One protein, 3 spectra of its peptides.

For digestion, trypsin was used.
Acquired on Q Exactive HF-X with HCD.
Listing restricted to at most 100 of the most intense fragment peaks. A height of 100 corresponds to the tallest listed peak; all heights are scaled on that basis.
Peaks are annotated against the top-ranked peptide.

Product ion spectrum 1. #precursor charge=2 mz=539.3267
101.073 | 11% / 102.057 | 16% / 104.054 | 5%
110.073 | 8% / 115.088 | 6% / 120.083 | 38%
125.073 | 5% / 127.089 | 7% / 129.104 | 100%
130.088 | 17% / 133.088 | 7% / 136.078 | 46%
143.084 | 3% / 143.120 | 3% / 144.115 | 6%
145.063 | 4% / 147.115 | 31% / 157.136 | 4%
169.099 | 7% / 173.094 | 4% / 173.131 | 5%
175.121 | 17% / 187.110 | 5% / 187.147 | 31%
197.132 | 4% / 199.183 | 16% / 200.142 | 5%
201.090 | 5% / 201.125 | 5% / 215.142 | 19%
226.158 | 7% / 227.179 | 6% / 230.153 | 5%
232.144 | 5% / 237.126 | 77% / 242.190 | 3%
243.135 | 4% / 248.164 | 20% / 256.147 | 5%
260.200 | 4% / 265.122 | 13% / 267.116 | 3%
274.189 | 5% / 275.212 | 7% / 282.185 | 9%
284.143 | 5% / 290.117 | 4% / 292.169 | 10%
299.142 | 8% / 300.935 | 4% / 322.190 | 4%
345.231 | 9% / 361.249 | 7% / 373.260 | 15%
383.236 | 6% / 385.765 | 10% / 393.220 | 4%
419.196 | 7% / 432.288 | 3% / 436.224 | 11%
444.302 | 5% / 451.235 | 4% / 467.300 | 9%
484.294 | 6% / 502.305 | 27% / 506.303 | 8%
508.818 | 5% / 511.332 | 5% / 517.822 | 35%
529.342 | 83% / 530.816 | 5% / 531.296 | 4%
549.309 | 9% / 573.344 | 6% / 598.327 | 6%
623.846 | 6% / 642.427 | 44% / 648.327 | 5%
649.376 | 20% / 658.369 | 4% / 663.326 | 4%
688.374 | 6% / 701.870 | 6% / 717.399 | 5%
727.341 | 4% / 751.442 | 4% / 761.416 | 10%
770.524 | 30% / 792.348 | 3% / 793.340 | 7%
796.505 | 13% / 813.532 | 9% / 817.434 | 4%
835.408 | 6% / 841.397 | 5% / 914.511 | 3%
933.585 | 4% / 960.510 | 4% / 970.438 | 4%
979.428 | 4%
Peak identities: 129.104 y1-H2O, 529.342 y5, 136.078 imm Y, 642.427 y6, 147.115 y1, 770.524 y7, 502.305 int YKIP, 248.164 y2, 130.088 y1-NH3, 436.224 b3, 385.765 y7(2+), 282.185 int IPA, 549.309 b4, 467.300 y8(2+), 419.196 b3-NH3, 361.249 y3, 383.236 int PALT, 511.332 y5-H2O, 530.816 parent-NH3(2+), 717.399 b6, 230.153 y2-H2O, 145.063 b1, 933.585 y8, 531.296 b4-H2O, 290.117 b2-H2O, 432.288 y4, 914.511 b8-NH3
Possible peptides:
* [Carbamyl]-TYKIPALTK - probable, 90%

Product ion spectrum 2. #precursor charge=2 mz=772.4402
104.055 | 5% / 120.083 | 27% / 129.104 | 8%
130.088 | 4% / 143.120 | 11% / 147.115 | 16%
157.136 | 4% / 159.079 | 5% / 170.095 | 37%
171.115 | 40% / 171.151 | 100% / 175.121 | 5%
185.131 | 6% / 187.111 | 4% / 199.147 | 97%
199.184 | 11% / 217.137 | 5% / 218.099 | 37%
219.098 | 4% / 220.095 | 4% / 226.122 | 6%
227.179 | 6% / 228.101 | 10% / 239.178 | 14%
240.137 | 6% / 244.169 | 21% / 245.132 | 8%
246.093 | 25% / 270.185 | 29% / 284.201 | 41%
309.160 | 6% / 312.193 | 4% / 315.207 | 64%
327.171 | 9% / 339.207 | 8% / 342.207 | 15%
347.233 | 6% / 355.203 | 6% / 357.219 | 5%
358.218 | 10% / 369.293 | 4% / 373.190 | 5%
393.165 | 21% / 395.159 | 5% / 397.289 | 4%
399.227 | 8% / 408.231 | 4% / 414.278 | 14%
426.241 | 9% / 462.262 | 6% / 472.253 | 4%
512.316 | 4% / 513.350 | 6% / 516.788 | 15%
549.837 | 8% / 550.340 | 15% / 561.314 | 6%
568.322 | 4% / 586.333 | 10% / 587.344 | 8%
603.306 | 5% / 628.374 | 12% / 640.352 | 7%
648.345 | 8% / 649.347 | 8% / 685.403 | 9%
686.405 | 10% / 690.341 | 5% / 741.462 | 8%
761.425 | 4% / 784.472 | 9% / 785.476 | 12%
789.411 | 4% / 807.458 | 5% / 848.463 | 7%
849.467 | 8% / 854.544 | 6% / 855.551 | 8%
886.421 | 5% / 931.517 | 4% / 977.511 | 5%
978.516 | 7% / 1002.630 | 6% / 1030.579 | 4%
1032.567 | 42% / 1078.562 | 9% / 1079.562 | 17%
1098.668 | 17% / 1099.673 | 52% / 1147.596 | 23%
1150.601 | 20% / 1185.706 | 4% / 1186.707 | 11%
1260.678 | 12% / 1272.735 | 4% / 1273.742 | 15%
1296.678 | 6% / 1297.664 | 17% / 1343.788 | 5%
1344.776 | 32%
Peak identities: 1032.567 y9, 284.201 b3, 171.115 b2, 120.083 imm F, 1147.596 y10, 244.169 y2, 147.115 y1, 342.207 int IID, 516.788 y9(2+), 1260.678 y11, 143.120 a2, 129.104 y1-H2O, 561.314 y5, 104.055 imm M, 603.306 int PQFVM, 373.190 int PQF, 807.458 y7, 690.341 int PQFVMS, 512.316 b5, 130.088 y1-NH3, 397.289 b4, 369.293 a4
Possible peptides:
* VAIIDPQFVMSVPK - confident, 99%

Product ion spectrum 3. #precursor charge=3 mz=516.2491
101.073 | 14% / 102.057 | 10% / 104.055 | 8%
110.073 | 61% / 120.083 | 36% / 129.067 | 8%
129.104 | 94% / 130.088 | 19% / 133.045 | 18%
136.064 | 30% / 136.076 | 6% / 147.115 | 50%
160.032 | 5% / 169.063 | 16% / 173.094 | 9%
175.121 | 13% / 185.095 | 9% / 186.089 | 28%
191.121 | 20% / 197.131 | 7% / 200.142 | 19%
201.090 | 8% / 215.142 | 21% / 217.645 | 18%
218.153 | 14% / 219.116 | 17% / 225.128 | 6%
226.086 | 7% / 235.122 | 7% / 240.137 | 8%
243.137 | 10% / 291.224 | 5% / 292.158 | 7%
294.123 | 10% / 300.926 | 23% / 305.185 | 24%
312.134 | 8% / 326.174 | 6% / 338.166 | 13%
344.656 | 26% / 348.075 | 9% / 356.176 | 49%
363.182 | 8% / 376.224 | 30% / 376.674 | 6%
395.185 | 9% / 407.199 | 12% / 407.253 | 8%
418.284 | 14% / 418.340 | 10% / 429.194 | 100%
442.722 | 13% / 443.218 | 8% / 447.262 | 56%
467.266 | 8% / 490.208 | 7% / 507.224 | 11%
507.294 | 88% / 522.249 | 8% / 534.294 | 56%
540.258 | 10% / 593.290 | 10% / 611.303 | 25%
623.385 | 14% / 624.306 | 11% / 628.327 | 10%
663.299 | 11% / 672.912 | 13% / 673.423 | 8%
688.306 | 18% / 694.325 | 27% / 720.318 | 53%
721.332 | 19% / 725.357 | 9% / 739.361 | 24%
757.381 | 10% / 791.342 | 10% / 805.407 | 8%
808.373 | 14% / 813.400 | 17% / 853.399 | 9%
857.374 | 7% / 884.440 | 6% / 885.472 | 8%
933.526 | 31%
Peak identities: 129.104 y1-H2O, 110.073 imm H, 447.262 y5, 534.294 y6, 147.115 y1, 356.176 b3, 120.083 imm F, 376.224 y4, 694.325 y7, 611.303 b6, 739.361 b7, 305.185 y3, 191.121 a2, 130.088 y1-NH3, 200.142 y2-H2O, 133.045 imm C(cam), 219.116 b2, 218.153 y2, 808.373 y8, 101.073 imm Q, 338.166 b3-H2O, 507.224 b9(2+), 540.258 b5, 791.342 y8-NH3, 593.290 b6-H2O, 853.399 b8, 522.249 b5-H2O
Possible peptides:
* AFHPSAQNC[Carbamidomethyl]SAASAK - confident, 99%

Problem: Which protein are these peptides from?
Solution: Aldehyde-alcohol dehydrogenase (adhE, A0AAW9JXB7, Carnobacterium maltaromaticum).

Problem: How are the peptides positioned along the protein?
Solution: AFHPSAQNCSAASAK (150-164), TYKIPALTK (590-598), VAIIDPQFVMSVPK (640-653).

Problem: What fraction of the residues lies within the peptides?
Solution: The protein has 869 residues and they cover 38 of them (4%).